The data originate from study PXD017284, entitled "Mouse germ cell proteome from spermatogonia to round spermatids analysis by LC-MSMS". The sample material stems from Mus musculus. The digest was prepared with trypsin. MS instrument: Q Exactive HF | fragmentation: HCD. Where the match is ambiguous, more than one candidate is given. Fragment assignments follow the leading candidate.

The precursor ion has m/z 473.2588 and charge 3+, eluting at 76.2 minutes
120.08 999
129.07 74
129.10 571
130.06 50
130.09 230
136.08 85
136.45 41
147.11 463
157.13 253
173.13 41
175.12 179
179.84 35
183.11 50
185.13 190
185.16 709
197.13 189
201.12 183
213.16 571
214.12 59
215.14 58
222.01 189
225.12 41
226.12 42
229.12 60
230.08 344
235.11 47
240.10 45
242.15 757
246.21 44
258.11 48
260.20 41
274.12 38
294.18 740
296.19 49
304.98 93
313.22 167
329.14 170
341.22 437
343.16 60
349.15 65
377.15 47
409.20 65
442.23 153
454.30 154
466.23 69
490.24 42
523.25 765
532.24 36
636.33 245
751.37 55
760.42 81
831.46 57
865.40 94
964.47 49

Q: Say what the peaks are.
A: {"147.11": "y1 +K", "294.18": "y2 +F", "409.20": "y3 +D", "466.23": "y4 +G", "523.25": "y5 +G", "636.33": "y6 +L", "751.37": "y7 +D", "865.40": "y8 +N", "964.47": "y9 +V", "129.07": "b2 +GA", "242.15": "b3 +L", "341.22": "b4 +V", "454.30": "b5 +I", "129.10": "y1-H2O", "130.09": "y1-NH3", "313.22": "a4", "157.13": "int(AL-CO)", "185.13": "int(AL)", "185.16": "int(LV-CO)", "201.12": "int(DL-CO)", "213.16": "int(LV)", "214.12": "int(VN)", "229.12": "int(DL)", "230.08": "int(ND)", "329.14": "int(VND)", "343.16": "int(NDL)", "442.23": "int(IVND)", "120.08": "imm. F"}

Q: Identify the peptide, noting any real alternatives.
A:
1. GALVIVNDLGGDFK (prob. 0.99)

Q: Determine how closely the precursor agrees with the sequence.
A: Compared with the calculated m/z (473.2610), the error amounts to -4.7 ppm.